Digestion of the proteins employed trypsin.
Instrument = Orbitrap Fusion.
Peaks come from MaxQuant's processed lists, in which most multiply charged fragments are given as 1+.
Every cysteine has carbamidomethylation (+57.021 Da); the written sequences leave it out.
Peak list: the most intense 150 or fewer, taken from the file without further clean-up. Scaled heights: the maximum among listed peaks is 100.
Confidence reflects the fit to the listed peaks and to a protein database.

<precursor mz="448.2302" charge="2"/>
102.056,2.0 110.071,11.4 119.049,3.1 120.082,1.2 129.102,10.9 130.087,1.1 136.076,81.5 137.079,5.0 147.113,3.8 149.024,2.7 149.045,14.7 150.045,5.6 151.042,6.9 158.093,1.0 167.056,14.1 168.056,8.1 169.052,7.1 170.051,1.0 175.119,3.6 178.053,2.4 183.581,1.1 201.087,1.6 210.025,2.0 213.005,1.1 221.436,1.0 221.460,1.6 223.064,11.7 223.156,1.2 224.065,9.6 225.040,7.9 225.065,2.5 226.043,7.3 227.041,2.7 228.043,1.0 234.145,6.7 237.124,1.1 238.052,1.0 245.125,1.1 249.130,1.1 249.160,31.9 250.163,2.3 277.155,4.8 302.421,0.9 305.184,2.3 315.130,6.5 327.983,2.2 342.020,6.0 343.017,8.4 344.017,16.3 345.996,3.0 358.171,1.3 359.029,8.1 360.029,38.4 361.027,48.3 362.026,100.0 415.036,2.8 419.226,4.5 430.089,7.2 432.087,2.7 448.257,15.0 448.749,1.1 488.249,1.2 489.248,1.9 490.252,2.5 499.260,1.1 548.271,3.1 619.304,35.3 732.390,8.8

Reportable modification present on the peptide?
No, none.

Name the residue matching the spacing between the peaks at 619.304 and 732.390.
A difference of 113.086 is observed; it matches leucine or isoleucine (L/I), residue mass 113.084.

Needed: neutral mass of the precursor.
By the relation M = (m/z − 1.00728) × 2, M is 894.446 Da.

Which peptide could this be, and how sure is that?
YLAENASK
Estimated confidence: 0.99
Lower-ranked matches: none found

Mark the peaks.
147.113 = y1, 234.145 = y2, 305.184 = y3, 419.226 = y4, 548.271 = y5, 619.304 = y6, 732.390 = y7, 277.155 = b2, 129.102 = y1-H2O, 130.087 = y1-NH3, 249.160 = a2, 315.130 = int(AEN), 102.056 = immonium E, 136.076 = immonium Y, 137.079 = immonium Y isotope, 250.163 = a2 isotope